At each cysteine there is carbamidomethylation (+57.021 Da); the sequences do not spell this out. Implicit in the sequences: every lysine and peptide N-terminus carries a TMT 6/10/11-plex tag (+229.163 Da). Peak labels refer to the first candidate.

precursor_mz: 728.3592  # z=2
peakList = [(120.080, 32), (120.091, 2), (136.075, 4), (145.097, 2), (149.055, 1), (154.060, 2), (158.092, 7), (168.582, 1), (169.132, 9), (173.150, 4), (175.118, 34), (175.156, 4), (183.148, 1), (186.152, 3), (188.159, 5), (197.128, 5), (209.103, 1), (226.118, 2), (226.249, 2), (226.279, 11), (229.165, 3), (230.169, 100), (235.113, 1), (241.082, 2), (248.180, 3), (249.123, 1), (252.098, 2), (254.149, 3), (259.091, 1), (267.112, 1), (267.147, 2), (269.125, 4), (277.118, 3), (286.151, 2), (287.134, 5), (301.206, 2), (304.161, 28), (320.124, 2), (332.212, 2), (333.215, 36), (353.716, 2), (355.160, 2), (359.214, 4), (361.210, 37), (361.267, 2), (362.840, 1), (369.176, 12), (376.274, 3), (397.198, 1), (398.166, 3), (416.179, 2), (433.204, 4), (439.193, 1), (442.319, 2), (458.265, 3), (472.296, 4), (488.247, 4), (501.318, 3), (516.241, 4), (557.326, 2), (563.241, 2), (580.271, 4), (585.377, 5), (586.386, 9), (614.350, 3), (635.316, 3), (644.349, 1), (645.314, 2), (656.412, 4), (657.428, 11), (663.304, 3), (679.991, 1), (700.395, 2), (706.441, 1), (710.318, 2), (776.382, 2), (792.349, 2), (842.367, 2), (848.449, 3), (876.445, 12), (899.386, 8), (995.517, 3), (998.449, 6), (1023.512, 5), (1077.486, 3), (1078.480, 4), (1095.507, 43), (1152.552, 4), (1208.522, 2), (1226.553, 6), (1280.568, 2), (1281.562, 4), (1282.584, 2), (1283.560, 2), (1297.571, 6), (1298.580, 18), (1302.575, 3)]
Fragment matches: 175.118 = y1, 304.161 = y2, 433.204 = y3, 580.271 = y4, 842.367 = y6, 899.386 = y7, 998.449 = y8, 1095.507 = y9, 361.210 = b1, 458.265 = b2, 557.326 = b3, 614.350 = b4, 876.445 = b6, 1023.512 = b7, 1152.552 = b8, 158.092 = y1-17, 286.151 = y2-18, 287.134 = y2-17, 416.179 = y3-17, 563.241 = y4-17, 710.318 = y5-17, 1078.480 = y9-17, 333.215 = a1, 848.449 = a6, 995.517 = a7, 169.132 = int(PV-28), 197.128 = int(PV), 241.082 = int(EE-18), 249.123 = int(FE-28), 254.149 = int(PVG), 259.091 = int(EE), 277.118 = int(FE), 320.124 = int(GDF), 369.176 = int(PVGD), 516.241 = int(PVGDF), 120.080 = immonium F, 230.169 = tag ion
Candidates:
* MPVGDFFEER 0.99
PTMs: only the fixed ones
Matched intensity: 69%
Bonds covered: 8 of 9
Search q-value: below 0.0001
Protein: Bromodomain adjacent to zinc finger domain protein 2A (BAZ2A, Q9UIF9)
Residues: 616-625
Taxon: Homo sapiens

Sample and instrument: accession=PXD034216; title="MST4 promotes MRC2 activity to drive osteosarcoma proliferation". Biological source: Homo sapiens. Sample details: strain: SaOS-2; material: osteosarcoma cells; tmt mix: MST4 overexpression and empty vector control, three replicates each. For digestion, trypsin was used. MS2 spectra: HCD, acquired on Orbitrap Fusion.